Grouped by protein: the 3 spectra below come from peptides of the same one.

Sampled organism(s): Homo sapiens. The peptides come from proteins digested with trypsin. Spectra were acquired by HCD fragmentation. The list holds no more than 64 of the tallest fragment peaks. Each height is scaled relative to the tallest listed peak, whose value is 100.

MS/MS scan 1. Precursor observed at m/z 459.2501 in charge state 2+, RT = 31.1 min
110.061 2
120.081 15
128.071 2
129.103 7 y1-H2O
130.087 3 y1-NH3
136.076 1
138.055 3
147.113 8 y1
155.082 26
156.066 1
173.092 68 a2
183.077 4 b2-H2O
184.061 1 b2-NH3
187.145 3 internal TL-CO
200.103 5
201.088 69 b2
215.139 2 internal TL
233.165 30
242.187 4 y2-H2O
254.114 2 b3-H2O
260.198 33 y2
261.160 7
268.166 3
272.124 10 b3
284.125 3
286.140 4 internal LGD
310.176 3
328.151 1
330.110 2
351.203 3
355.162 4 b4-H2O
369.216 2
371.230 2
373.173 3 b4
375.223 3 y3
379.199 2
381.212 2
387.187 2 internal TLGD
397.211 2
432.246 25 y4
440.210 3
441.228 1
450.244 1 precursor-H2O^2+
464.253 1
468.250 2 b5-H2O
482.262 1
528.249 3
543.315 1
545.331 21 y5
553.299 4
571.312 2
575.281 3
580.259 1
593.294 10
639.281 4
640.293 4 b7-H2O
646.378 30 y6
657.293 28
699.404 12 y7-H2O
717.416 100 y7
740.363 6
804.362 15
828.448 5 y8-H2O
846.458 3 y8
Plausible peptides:
1) AQ[+0.9840]ATLGDLK: very high, 99%

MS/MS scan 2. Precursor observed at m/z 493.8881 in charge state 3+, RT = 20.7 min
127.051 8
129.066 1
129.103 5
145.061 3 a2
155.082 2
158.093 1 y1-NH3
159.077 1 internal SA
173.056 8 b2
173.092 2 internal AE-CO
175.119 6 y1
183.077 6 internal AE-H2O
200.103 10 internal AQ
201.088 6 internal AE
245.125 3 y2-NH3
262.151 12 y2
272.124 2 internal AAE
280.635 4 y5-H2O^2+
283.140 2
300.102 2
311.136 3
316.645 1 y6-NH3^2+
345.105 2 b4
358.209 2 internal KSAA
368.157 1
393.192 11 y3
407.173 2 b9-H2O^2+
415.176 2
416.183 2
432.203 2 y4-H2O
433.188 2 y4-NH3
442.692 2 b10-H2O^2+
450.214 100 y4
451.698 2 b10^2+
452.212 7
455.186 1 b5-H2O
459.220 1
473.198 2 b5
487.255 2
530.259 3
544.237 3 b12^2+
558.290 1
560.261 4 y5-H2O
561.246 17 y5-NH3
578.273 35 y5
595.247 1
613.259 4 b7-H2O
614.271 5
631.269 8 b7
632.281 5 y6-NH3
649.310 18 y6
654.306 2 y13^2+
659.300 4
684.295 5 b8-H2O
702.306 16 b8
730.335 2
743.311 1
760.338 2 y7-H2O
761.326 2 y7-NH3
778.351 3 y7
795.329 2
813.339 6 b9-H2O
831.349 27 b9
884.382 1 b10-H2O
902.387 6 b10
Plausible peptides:
1) GDGDKSAAEAQGMSR: very high, 99%

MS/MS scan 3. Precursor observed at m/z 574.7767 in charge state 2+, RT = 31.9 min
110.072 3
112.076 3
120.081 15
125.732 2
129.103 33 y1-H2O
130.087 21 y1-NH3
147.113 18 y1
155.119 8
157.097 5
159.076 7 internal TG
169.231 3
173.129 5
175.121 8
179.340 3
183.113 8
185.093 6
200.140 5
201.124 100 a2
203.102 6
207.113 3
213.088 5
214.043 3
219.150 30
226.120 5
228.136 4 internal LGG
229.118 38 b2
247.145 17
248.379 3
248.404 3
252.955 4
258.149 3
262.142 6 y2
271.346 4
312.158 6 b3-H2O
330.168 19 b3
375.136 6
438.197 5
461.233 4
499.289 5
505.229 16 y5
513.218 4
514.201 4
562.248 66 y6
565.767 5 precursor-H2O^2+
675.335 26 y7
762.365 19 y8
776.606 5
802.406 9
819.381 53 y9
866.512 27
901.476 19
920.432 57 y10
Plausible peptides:
1) N[+0.9840]LTGSLGGGEDK: very high, 99%

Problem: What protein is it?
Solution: Complexin-3 (CPLX3, Q8WVH0).

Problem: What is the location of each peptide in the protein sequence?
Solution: NLTGSLGGGEDK (15-26), GDGDKSAAEAQGMSR (27-41), AQATLGDLK (141-149).

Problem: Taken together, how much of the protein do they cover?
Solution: 36 of 158 residues covered (23%).